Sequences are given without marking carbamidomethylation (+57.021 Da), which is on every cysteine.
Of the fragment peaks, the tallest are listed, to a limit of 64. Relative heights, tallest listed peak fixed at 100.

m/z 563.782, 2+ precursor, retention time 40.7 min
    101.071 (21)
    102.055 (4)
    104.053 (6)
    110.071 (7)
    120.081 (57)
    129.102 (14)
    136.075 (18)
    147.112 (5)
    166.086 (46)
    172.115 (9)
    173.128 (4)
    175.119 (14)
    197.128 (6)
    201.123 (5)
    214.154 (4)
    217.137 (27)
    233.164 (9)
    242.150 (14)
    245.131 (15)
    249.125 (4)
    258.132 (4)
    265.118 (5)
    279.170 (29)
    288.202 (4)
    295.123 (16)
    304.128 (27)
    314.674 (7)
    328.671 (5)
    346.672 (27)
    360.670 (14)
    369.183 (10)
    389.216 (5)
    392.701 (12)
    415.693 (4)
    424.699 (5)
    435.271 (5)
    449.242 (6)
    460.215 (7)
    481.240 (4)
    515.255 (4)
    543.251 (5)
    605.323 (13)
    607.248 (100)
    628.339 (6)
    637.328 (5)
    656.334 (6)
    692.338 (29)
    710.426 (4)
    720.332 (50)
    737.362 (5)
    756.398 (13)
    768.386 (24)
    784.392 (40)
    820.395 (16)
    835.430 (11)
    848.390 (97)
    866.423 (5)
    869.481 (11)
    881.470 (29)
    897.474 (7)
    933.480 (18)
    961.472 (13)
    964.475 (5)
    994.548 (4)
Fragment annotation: b5 (607.248) | b7 (848.390) | imm(F) (120.081) | b6 (720.332) | y1 (166.086) | b7-CH4SO (784.392) | y2 (279.170) | a6 (692.338) | b5^2 (304.128) | imm(Q) (101.071) | a8 (933.480) | a7 (820.395) | b5-H2O^2 (295.123) | int. IQ (242.150) | b6^2 (360.670) | b8 (961.472) | b8-CH4SO (897.474) | b4 (460.215) | b6-CH4SO (656.334) | imm(M) (104.053) | b5-CH4SO (543.251) | y3-H2O (389.216) | b7^2 (424.699) | imm(E) (102.055) | b8^2 (481.240) | b7-H2O^2 (415.693) | int. IQ-CO (214.154)
Potential peptides:
1. SRESM(ox)IQLF | very strong
Modified residues: oxidation on M5
Formula: C48H79N13O16S
Calculated monoisotopic mass: 1125.5488 Da
Bonds covered: 5 of 8
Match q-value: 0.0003
Likely interfering peptide: MLLYTEVTR [z=2] - y1 (175.119) | b2 (245.131) | y5 (605.323) | y6 (768.386) | y7 (881.470) | y8 (994.548)

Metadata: Source species: Homo sapiens. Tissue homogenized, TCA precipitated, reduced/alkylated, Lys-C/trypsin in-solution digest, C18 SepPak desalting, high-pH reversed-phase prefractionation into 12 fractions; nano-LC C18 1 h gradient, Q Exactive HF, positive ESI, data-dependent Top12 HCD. Proteolysis was carried out with trypsin. Method used for fragmentation: HCD.